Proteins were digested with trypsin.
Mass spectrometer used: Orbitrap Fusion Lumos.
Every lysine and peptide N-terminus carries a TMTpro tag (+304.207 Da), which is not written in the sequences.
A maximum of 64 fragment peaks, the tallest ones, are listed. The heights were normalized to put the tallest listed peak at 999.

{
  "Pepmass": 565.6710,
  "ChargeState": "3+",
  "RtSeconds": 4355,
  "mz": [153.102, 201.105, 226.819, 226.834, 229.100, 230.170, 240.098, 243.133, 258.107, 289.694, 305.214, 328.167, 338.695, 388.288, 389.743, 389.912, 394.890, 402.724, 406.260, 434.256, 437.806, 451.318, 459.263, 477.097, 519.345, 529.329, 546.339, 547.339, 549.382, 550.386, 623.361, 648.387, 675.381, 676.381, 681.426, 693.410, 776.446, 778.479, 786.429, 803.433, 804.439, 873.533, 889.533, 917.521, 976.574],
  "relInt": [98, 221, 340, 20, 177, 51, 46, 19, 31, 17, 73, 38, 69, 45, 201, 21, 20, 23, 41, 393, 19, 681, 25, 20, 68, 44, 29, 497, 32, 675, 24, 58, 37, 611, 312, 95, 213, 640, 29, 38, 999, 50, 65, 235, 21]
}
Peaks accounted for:
  201.105 internal-PM-CO
  229.100 internal-PM
  240.098 internal-EQ-H2O
  243.133 internal-IE
  258.107 internal-EQ
  305.214 intact tag
  328.167 internal-PMV
  389.743 y4++
  406.260 a1+
  434.256 b1+
  451.318 y1+
  519.345 a2+
  529.329 b2-H2O+
  547.339 b2+
  550.386 y2+
  648.387 a3+
  676.381 b3+
  681.426 y3+
  776.446 a4+
  778.479 y4+
  786.429 b4-H2O+
  804.439 b4+
  889.533 a5+
  917.521 b5+
Proposed sequence: EIEQLPMVK
Est. probability: 99%
Modified residues: only the fixed ones | Molecular formula: C64[13C]14H133N13[15N]4O21S | Calculated monoisotopic mass: 1693.9934 Da | Intensity explained: 85% | Cleavages seen: 8 of 8 | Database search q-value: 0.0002 | Precursor neutral mass: 1693.991 Da